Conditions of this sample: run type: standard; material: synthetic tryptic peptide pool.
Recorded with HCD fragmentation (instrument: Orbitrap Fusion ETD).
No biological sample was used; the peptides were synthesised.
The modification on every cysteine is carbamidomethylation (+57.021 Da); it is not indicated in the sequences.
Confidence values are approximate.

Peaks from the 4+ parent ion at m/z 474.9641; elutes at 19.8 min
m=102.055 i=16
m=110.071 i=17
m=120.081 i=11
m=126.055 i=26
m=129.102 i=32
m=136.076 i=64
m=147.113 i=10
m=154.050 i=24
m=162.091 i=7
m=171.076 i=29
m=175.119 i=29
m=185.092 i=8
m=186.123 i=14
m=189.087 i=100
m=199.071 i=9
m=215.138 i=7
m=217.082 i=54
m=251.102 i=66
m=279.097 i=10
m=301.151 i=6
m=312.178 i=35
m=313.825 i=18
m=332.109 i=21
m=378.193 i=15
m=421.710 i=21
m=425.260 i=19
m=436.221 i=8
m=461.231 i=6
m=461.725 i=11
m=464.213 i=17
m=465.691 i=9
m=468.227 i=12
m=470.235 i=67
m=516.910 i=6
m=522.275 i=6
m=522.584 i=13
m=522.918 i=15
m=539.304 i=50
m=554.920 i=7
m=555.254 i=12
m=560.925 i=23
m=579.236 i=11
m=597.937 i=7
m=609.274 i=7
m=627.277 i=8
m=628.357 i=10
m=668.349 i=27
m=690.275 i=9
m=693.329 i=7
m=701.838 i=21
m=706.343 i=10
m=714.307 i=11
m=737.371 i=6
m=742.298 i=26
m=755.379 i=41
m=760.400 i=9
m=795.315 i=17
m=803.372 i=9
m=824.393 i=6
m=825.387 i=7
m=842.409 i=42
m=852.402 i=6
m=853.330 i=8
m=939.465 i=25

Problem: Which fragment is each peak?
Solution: E immonium at 102.055; H immonium at 110.071; Y immonium at 136.076; y1 at 175.119; internal-PS at 185.092; internal-GK at 186.123; a2 at 189.087; b2-H2O at 199.071; b2 at 217.082; internal-DY-CO at 251.102; internal-DY at 279.097; internal-GKD at 301.151; y2 at 312.178; y8^3+ at 313.825; b3 at 332.109; y6^2+ at 378.193; y7^2+ at 421.710; y3 at 425.260; y8-H2O^2+ at 461.231; y8-NH3^2+ at 461.725; internal-DYGK at 464.213; y12^3+ at 468.227; y8^2+ at 470.235; y4-NH3 at 522.275; y13^3+ at 522.584; y13^3+ iso1 at 522.918; y4 at 539.304; y14^3+ at 560.925; y10^2+ at 609.274; y5 at 668.349; y12-NH3^2+ at 693.329; y12^2+ at 701.838; y6-H2O at 737.371; y6 at 755.379; b7 at 795.315; y7-H2O at 824.393; y7-NH3 at 825.387; y7 at 842.409; y8 at 939.465

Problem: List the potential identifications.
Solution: SEDYGKDYPSSENLHR, 0.99

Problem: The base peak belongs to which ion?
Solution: For m/z 189.087, the assignment is a2: the first 2 residues (SE), charge 1+, minus CO.

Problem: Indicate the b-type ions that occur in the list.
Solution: b2, b3 and b7.